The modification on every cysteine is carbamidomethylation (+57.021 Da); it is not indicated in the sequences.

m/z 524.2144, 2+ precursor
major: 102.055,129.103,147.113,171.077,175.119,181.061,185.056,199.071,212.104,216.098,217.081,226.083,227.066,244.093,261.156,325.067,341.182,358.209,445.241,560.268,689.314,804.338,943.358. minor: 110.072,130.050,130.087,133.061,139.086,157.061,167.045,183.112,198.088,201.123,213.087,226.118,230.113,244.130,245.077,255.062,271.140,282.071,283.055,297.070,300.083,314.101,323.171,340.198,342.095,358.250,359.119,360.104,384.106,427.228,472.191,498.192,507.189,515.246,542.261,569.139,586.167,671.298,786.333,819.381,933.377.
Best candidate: NEDEDSPNK (0.99)
Chemical formula: C40H62N12O21
Calculated mass: 1046.4152 Da
Matched intensity: 69%
Bond coverage: 8 of 8
Source protein: Large ribosomal subunit protein eL31 (RPL31, P62899)
Measured neutral mass: 1046.414 Da
Residues the ladder does not order: none
Peak assignments: {"102.055": "Imm-E", "129.103": "y1-H2O", "130.087": "y1-NH3", "147.113": "y1", "212.104": "PN internal", "216.098": "a2", "217.081": "ED-CO internal", "226.083": "b2-H2O", "227.066": "b2-NH3", "244.093": "b2", "244.130": "y2-NH3", "245.077": "ED internal", "261.156": "y2", "340.198": "y3-H2O", "341.182": "y3-NH3", "342.095": "b3-NH3", "358.209": "y3", "359.119": "b3", "360.104": "DED internal", "427.228": "y4-H2O", "445.241": "y4", "542.261": "y5-H2O", "560.268": "y5", "586.167": "b5-NH3", "671.298": "y6-H2O", "689.314": "y6", "786.333": "y7-H2O", "804.338": "y7", "933.377": "y8"}

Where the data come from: The material is from Homo sapiens. The study asks which human colorectal cancer cell surface receptor binds the Fusobacterium nucleatum adhesin RadD. Biotinylated membrane proteins from wild type or radD-deleted F. nucleatum were immobilised on streptavidin resin as bait and incubated with HCT116 cell membrane proteins. The bound proteins were then identified by mass spectrometry. Surface biotinylated F. nucleatum membrane proteins were bound to streptavidin agarose and incubated with HCT116 membrane proteins. Eluates were reduced, alkylated and trypsin digested, then analysed on a Q Exactive HF. Sample conditions: strain: HCT116 (prey membrane proteins); material: streptavidin pull-down eluate; genotype: wild type F. nucleatum bait; treatment: bait: biotinylated F. nucleatum membrane proteins. The enzyme used for digestion was trypsin. Fragment spectra were generated by HCD and measured on Q Exactive HF.